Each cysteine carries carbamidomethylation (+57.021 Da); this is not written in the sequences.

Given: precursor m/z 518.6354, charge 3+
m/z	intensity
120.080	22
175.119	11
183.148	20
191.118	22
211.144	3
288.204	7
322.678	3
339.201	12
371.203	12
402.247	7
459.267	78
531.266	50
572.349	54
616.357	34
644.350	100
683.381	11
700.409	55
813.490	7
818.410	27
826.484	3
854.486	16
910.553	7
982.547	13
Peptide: RYPNLPIQIGGGIR
Chance of being right: 0.99
Molecular formula: C70H116N22O18 | Calculated monoisotopic mass: 1552.8838 Da | Cleavages seen: 9 of 13 | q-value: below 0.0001 | Species: Pseudomonas putida
What each peak is:
ion	m/z
y1	175.119
LP-28 internal	183.148
LP internal	211.144
y2	288.204
b5^2	322.678
PIQ internal	339.201
b6^2	371.203
y4	402.247
y5	459.267
b4	531.266
y6	572.349
a5	616.357
b5	644.350
y7-17	683.381
y7	700.409
y8	813.490
b7	854.486
y9	910.553
b8	982.547

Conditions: The sample was obtained from Pseudomonas putida KT2440. Proteins were cut into peptides with trypsin. The spectra were recorded on LTQ Orbitrap XL.